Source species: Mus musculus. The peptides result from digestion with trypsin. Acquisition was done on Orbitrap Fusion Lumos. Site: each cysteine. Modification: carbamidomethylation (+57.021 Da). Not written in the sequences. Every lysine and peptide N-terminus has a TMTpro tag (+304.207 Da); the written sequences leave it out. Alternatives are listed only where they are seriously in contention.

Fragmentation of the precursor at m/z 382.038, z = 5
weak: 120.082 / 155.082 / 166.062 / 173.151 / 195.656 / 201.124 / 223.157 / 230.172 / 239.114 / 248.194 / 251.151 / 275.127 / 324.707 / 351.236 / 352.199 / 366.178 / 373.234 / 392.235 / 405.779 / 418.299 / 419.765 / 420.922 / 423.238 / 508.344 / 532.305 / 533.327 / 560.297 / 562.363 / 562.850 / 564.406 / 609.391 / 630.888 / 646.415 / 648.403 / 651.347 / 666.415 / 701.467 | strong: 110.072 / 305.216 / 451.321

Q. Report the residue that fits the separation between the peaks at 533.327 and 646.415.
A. Gap 113.088: leucine or isoleucine (L/I), residue mass 113.084.

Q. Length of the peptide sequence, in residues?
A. Residues: 11.

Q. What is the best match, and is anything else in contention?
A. LDIHTLAHHLK [near certain, 99%]

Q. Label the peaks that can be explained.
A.
110.072	imm. H
305.216	whole tag
451.321	y1
564.406	y2
533.327	b2
351.236	y3++
701.467	y3
251.151	IH internal
418.299	b1
223.157	IH-CO internal
419.765	y4++
366.178	DIH internal
646.415	b3
423.238	HTLA internal
420.922	y8+++
239.114	HT internal
352.199	IHT internal
275.127	HH internal
392.235	b4++

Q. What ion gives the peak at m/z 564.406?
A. m/z 564.406 represents y2, namely the last 2 residues (LK), charge 1+.

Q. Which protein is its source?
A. GTPase-activating protein and VPS9 domain-containing protein 1 (Gapvd1, Q6PAR5), residues 4 to 14.

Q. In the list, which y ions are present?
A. y1, y2, y3, y4 and y8.

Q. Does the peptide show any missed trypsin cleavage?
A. Missed cleavages: none.